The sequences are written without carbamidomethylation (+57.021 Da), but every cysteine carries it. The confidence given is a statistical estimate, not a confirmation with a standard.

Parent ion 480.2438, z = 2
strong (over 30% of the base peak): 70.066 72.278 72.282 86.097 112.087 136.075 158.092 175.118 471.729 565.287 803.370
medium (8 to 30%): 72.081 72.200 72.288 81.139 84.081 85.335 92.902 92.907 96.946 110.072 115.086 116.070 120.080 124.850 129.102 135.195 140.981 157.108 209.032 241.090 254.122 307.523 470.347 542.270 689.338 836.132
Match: RNFFYGR, secure
Formula: C45H62N14O10
Precursor error: -4.5 ppm
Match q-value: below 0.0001
Protein: Lipopolysaccharide core biosynthesis glycosyltransferase WaaE (waaE, A0A0K2GH34)
Species: Nitrospira moscoviensis
Order taken from the database: R1-N2, Y5-G6
Annotated peaks:
- Imm-R-17, 112.087
- Imm-F, 120.080
- Imm-Y, 136.075
- y1-18, 157.108
- y1-17, 158.092
- y1, 175.118
- b2-17, 254.122
- prec-17^2, 471.729
- y4, 542.270
- b4, 565.287
- y5, 689.338

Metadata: organism=Nitrospira moscoviensis. Digestion was done with trypsin. The instrument used was Q Exactive.